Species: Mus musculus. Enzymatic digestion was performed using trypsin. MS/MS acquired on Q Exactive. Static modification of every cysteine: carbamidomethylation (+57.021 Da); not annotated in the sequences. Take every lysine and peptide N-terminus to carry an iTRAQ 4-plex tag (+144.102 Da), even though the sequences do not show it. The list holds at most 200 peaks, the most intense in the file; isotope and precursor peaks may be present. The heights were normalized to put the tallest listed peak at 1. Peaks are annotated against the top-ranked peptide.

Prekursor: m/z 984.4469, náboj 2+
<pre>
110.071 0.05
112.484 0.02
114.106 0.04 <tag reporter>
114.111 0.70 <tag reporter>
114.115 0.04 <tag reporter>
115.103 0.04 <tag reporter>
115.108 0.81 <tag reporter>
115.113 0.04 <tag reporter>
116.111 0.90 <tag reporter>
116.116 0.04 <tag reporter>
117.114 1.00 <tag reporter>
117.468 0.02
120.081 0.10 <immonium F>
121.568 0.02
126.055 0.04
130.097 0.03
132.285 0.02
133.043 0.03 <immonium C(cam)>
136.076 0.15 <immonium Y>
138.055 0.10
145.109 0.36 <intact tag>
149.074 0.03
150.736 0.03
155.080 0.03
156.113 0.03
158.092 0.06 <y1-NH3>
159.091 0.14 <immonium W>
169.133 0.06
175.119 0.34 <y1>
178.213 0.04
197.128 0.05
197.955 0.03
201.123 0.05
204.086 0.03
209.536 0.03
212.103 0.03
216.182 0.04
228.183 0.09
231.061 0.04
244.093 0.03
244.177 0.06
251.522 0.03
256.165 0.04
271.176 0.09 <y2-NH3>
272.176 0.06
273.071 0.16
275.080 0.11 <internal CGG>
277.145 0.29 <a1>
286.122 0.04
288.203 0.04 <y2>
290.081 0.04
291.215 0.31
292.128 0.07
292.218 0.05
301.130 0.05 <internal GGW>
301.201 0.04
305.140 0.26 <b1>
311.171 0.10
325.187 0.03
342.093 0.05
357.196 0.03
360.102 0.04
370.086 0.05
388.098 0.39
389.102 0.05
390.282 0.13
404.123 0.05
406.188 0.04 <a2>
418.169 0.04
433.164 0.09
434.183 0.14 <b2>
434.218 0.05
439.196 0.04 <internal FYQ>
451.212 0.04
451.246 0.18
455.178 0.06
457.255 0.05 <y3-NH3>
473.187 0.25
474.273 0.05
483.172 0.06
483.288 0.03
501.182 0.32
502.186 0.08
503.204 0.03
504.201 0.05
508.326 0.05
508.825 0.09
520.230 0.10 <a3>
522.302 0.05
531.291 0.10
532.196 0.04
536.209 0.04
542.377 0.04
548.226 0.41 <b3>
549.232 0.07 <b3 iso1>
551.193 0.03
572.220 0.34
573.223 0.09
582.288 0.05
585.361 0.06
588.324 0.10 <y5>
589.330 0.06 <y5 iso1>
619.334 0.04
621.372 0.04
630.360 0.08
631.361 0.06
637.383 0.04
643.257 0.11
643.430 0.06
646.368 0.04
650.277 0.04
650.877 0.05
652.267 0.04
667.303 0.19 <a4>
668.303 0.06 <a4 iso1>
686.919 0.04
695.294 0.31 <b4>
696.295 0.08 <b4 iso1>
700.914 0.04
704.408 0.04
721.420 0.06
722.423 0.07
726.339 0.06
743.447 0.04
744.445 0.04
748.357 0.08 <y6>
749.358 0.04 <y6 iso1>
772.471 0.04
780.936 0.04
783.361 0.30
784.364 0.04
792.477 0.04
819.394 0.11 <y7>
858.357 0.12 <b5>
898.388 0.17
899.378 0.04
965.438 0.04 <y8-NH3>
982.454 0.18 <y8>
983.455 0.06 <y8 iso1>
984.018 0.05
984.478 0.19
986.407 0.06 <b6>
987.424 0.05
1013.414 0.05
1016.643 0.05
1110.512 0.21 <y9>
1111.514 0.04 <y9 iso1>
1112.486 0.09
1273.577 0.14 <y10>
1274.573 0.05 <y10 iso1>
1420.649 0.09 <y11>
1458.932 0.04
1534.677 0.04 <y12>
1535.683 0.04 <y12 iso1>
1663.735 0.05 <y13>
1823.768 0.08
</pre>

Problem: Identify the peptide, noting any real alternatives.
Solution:
  CENFYQYACGGWLR (90%)

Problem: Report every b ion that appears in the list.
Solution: b1, b2, b3, b4, b5 and b6.

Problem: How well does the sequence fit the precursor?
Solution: Computed m/z 984.4361, giving +11.0 ppm error.

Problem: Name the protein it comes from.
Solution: Membrane metallo-endopeptidase-like 1 (Mmel1, Q9JLI3), residues 98 to 111.

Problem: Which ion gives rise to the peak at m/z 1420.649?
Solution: For m/z 1420.649, the assignment is y11: the last 11 residues (FYQYACGGWLR), charge 1+.